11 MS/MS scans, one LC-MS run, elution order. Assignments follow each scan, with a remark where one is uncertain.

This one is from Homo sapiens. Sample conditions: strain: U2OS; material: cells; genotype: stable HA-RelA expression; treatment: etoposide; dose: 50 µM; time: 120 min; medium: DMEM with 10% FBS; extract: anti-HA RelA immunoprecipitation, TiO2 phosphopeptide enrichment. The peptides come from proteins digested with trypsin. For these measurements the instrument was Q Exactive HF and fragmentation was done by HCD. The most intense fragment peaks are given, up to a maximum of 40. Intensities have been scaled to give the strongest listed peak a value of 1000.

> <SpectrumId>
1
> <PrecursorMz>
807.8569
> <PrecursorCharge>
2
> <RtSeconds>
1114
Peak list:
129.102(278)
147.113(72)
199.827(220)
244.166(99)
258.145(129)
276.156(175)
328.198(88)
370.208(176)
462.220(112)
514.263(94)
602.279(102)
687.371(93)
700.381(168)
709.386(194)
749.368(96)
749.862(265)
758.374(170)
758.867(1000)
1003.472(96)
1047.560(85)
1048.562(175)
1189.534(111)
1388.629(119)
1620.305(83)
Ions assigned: 147.113 [y1 +K]; 276.156 [y2 +E]; 462.220 [y4 +GE]; 328.198 [b4]; 514.263 [b6 +GE]; 129.102 [y1-H2O]; 258.145 [y2-H2O]; 602.279 [y6-H3PO4]; 1003.472 [y10-H3PO4]; 1189.534 [y12-H3PO4]; 1388.629 [y15-H3PO4]; 758.867 [prec-H3PO4^2+]
Ranking:
  KGAAGENTSVS[Phospho]AGEEK (65%)
  KGAAGENTS[Phospho]VSAGEEK (15%)
  KGAAGENT[Phospho]SVSAGEEK (5%)

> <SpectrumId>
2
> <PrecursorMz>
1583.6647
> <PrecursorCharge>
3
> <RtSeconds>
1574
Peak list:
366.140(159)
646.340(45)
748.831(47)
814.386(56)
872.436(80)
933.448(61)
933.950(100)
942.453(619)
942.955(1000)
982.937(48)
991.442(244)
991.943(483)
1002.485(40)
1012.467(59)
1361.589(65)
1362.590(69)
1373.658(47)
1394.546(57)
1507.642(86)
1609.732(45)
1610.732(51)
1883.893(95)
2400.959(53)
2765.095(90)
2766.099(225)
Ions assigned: nothing assigned
Ranking: no reliable match

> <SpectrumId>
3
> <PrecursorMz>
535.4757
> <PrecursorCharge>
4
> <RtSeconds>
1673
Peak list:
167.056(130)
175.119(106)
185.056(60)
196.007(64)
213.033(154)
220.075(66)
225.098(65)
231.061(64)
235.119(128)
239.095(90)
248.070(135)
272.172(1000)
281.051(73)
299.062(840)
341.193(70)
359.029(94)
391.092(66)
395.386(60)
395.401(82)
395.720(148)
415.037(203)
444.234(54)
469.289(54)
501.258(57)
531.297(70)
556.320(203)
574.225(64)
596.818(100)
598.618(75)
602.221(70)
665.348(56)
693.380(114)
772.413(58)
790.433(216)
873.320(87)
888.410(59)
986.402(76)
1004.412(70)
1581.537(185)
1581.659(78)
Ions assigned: 175.119 [y1 +R]; 272.172 [y2 +P]; 888.410 [y7]; 248.070 [b2 +SC[Carbamidomethyl]]; 341.193 [y3-H3PO4]; 469.289 [y4-H3PO4]; 556.320 [y5-H3PO4]; 693.380 [y6-H3PO4]; 790.433 [y7-H3PO4]; 395.720 [y7-H3PO4^2+]; 531.297 [y10-H3PO4^2+]; 596.818 [y11-H3PO4^2+]; 665.348 [y12-H3PO4^2+]; 220.075 [a2]; 225.098 [internal-SH]; 231.061 [internal-DD]; 235.119 [internal-PH]; 391.092 [internal-C[Carbamidomethyl]DD]
Ranking:
  SC[Carbamidomethyl]DDFSHMGTLPHSKS[Phospho]PR (98%)
Mods: carbamidomethylation on C2 and phosphorylation on S16; Calculated monoisotopic mass: 2137.8711 Da

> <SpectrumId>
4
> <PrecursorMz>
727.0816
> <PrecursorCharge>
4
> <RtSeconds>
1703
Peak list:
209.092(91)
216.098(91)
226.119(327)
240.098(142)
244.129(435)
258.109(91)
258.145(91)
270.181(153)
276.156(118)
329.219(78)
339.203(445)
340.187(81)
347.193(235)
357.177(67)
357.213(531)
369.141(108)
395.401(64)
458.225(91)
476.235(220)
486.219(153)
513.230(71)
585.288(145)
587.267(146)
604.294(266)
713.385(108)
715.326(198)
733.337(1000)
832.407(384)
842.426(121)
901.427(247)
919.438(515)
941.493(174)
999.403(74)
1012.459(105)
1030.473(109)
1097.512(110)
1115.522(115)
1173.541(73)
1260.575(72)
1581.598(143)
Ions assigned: 276.156 [y2 +EK]; 347.193 [y3 +A]; 476.235 [y4 +E]; 604.294 [y5 +Q]; 733.337 [y6 +E]; 832.407 [y7 +V]; 919.438 [y8 +S]; 244.129 [b2 +DK]; 357.213 [b3 +L]; 713.385 [b7]; 842.426 [b8 +E]; 941.493 [b9 +V]; 258.145 [y2-H2O]; 458.225 [y4-H2O]; 587.267 [y5-NH3]; 715.326 [y6-H2O]; 901.427 [y8-H2O]; 1030.473 [y9-NH3]; 1173.541 [y11-H2O]; 226.119 [b2-H2O]; 339.203 [b3-H2O]; 340.187 [b3-NH3]; 329.219 [a3]; 216.098 [internal-SQ]; 240.098 [internal-EQ-H2O]; 258.109 [internal-EQ]; 357.177 [internal-VEQ]; 486.219 [internal-VEQE]; 585.288 [internal-PSTAEV]
Ranking:
  DKLPSTAEVKEDS[Phospho]AYGSQSVEQEAEK (70%)
  DKLPSTAEVKEDSAYGS[Phospho]QSVEQEAEK (15%)
  other (15%)

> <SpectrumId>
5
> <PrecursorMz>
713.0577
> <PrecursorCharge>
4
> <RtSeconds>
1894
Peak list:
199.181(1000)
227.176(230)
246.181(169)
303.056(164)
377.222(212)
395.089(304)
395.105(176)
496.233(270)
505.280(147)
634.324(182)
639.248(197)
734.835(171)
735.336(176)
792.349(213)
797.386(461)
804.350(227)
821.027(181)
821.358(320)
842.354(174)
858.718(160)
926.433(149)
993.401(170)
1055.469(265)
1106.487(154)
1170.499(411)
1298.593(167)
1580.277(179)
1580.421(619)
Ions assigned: 246.181 [y2 +VK]; 377.222 [y3 +M]; 505.280 [y4 +Q]; 634.324 [y5 +E]; 797.386 [y6 +Y]; 926.433 [y7 +E]; 1055.469 [y8 +E]; 1170.499 [y9 +D]; 1298.593 [y10 +K]; 227.176 [b2 +LL]; 496.233 [b9-H3PO4^2+]; 199.181 [a2]
Ranking:
  LLDDRHDS[Phospho]GLDSM[Oxidation]KDEEYEQMVK (80%)
  LLDDRHDSGLDS[Phospho]M[Oxidation]KDEEYEQMVK (20%)

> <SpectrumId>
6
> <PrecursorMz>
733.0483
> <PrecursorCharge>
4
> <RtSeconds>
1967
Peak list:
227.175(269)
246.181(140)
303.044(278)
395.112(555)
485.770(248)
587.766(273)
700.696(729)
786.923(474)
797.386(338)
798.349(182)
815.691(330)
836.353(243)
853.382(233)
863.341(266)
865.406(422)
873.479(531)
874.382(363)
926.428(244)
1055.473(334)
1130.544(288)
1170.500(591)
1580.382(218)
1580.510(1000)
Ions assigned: 246.181 [y2 +VK]; 797.386 [y6]; 926.428 [y7 +E]; 1055.473 [y8 +E]; 1170.500 [y9 +D]; 227.175 [b2 +LL]
Ranking:
  LLDDRHDS[Phospho]GLDS[Phospho]M[Oxidation]KDEEYEQMVK (90%)
Mods: phosphorylation on S8, phosphorylation on S12 and oxidation on M13; Calculated monoisotopic mass: 2928.1596 Da

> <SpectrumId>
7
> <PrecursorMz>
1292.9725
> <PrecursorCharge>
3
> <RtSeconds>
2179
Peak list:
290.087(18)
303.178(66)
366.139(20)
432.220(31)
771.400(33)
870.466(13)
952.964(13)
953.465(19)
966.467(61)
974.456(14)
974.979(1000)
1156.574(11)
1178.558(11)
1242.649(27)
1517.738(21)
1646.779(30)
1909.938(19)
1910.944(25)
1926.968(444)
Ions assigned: nothing assigned
Ranking: not identified

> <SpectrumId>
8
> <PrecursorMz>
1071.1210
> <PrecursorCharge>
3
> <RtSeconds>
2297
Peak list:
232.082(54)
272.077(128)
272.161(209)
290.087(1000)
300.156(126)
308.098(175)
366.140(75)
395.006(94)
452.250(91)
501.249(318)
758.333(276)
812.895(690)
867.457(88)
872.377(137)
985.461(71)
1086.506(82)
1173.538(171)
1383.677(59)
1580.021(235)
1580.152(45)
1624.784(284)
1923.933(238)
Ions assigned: nothing assigned
Ranking: no confident match

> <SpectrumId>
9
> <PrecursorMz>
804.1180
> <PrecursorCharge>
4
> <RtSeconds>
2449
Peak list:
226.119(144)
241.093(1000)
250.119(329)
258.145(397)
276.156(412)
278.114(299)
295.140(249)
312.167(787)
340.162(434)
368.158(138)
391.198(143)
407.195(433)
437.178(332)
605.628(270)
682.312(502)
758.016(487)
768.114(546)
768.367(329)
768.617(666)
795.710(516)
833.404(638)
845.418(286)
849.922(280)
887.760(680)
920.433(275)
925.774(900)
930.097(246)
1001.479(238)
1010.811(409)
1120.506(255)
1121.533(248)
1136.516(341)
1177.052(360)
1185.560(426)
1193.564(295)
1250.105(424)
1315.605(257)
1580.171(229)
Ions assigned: nothing assigned
Ranking: unassigned

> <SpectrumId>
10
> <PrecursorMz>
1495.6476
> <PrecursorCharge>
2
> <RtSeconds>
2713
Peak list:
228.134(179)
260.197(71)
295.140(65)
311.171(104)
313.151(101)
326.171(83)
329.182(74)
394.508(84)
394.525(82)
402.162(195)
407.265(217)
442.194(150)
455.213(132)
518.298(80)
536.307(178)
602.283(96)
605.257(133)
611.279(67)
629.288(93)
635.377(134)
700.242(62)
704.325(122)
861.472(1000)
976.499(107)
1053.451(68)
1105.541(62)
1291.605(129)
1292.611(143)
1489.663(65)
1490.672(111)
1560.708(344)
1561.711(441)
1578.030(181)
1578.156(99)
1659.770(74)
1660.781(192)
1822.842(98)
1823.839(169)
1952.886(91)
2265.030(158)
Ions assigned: 260.197 [y2 +LK]; 407.265 [y3 +F]; 536.307 [y4 +E]; 635.377 [y5 +V]; 861.472 [y7 +PE]; 976.499 [y8 +D]; 1105.541 [y9 +E]; 1291.605 [y11 +GE]; 228.134 [b2 +NL]; 329.182 [b3 +T]; 629.288 [b6 +AND]; 518.298 [y4-H2O]; 1489.663 [y13-H3PO4]; 1560.708 [y14-H3PO4]; 1659.770 [y15-H3PO4]; 1822.842 [y16-H3PO4]; 311.171 [b3-H2O]; 611.279 [b6-H2O]; 1053.451 [b10-NH3]; 295.140 [internal-PSQ-H2O]; 313.151 [internal-PSQ]; 326.171 [internal-PEV]; 402.162 [internal-TAND]; 442.194 [internal-PSQE]; 455.213 [internal-PEVE]; 602.283 [internal-PEVEF]; 605.257 [internal-PSQEY]; 704.325 [internal-PSQEYV]; 1292.611 [y11 iso1]; 1490.672 [y13-H3PO4 iso1]; 1561.711 [y14-H3PO4 iso1]; 1823.839 [y16-H3PO4 iso1]
Ranking:
  NLTANDPSQEYVAS[Phospho]EGEEDPEVEFLK (99%)
Mods: phosphorylation on S14; Calculated monoisotopic mass: 2989.2754 Da

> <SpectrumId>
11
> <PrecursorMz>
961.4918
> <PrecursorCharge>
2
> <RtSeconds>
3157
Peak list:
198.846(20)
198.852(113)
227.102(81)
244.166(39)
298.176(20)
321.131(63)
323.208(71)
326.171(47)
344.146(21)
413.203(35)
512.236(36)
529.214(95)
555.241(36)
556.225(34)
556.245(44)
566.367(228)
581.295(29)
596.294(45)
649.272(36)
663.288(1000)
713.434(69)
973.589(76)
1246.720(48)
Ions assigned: nothing assigned
Ranking: not identified